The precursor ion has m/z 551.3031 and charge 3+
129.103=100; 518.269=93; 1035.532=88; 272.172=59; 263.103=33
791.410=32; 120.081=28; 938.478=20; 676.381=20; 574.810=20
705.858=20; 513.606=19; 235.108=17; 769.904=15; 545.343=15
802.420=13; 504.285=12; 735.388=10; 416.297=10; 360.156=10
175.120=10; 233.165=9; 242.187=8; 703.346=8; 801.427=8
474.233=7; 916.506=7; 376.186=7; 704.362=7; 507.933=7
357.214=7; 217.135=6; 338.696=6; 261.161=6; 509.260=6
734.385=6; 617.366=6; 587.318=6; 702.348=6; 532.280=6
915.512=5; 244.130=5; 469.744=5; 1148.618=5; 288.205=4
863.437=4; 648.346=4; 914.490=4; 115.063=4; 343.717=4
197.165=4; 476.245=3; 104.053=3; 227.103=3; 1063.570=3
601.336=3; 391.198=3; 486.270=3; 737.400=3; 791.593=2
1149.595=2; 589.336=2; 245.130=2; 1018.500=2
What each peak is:
* 104.053 = immonium M
* 120.081 = immonium F
* 175.120 = y1
* 217.135 = internal PF-CO
* 233.165 = internal FL-CO
* 235.108 = internal DF-CO
* 242.187 = b2
* 244.130 = b4-NH3^2+
* 245.130 = internal PF
* 261.161 = internal FL
* 263.103 = internal DF
* 288.205 = y2
* 338.696 = y5^2+
* 357.214 = b3
* 360.156 = internal PFD
* 376.186 = internal DFL
* 391.198 = internal KDF
* 416.297 = y3
* 469.744 = y7^2+
* 486.270 = b4-H2O
* 504.285 = b4
* 509.260 = y8-H2O^2+
* 513.606 = y12^3+
* 518.269 = y8^2+
* 545.343 = y4
* 574.810 = y9^2+
* 617.366 = b5
* 648.346 = y10^2+
* 676.381 = y5
* 705.858 = y11^2+
* 769.904 = y12^2+
* 791.410 = y6
* 938.478 = y7
* 1018.500 = y8-NH3
* 1035.532 = y8
* 1148.618 = y9
Possible peptides:
#1 IKDFLPFDMEKLR (secure)
Modifications: none
Elemental formula: C77H122N18O20S
Theoretical neutral mass: 1650.8803 Da
Error: +4.3 ppm
Matched intensity: 65%
Bond coverage: 12 of 12
Protein match: Conserved hypothetical archaeal protein (MMP0059, Q6M158)
Observed mass: 1650.887 Da
Residues the ladder does not order: none
Likely also present: KFAEPEVLFLSDPR, 3+, precursor 549.97. Ions: y2 272.172, y4 474.233, y5 587.318, b6 702.348, y6 734.385

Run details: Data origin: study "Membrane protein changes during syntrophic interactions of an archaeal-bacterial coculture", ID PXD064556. The study covers Nitratidesulfovibrio vulgaris str. Hildenborough and Methanococcus maripaludis S2. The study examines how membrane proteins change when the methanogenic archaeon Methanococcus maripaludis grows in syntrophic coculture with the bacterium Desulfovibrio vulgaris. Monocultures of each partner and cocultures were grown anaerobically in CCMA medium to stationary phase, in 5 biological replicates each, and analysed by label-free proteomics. Sample conditions: treatment: monoculture; material: whole cells; medium: CCMA medium, anaerobic, 37 °C; time: stationary phase. Protein digestion was performed with trypsin. Fragment spectra were generated by HCD and measured on Orbitrap Exploris 480.